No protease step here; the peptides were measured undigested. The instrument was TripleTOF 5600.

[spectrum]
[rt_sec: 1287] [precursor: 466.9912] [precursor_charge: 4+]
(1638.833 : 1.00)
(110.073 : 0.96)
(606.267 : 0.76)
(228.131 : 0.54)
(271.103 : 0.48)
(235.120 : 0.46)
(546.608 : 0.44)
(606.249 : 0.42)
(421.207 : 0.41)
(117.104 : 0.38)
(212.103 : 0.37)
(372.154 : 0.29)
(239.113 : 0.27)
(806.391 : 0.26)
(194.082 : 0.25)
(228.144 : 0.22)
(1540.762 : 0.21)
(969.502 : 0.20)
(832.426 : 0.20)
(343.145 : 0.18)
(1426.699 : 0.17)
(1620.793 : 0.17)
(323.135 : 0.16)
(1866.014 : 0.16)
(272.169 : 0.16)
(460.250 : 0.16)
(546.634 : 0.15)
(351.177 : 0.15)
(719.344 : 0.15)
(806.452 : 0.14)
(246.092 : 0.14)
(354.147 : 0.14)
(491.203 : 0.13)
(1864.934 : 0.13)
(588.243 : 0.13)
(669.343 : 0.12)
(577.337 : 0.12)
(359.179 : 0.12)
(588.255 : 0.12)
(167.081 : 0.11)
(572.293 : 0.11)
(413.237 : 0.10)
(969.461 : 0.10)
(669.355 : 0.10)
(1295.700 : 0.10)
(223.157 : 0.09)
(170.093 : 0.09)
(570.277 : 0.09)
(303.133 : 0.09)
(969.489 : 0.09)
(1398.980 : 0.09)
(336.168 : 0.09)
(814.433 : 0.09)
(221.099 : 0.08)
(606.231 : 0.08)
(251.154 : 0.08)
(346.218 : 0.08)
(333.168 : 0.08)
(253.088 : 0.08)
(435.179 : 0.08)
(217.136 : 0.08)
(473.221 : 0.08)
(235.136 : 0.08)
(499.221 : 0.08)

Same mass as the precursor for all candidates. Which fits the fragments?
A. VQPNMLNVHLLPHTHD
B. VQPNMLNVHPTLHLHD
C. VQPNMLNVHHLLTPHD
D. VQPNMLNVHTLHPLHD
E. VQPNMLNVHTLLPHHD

Final answer: A, VQPNMLNVHLLPHTHD. b and y ions that find a matching peak: 12 for A, 9 for B, 9 for C, 9 for D and 9 for E.

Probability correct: 99%
Fragment ions:
110.073  imm(H)
212.103  internal PN
221.099  internal HT-H2O
223.157  internal HL-CO
228.131  b2
235.120  internal PH
239.113  internal HT
246.092  internal NM
251.154  internal HL
253.088  y2-H2O
271.103  y2
336.168  internal PHT
343.145  internal PNM
351.177  y6-H2O++
354.147  y3-H2O
359.179  internal NML
372.154  y3
421.207  b4-H2O
473.221  internal NMLN
491.203  y4-H2O
546.608  y14+++
570.277  b5
588.255  y5-H2O
606.267  y5
669.343  internal PNMLNV
719.344  y6
814.433  y7-H2O
832.426  y7
969.489  y8
1295.700  y11
1426.699  y12
1540.762  y13
1620.793  y14-NH3
1864.934  p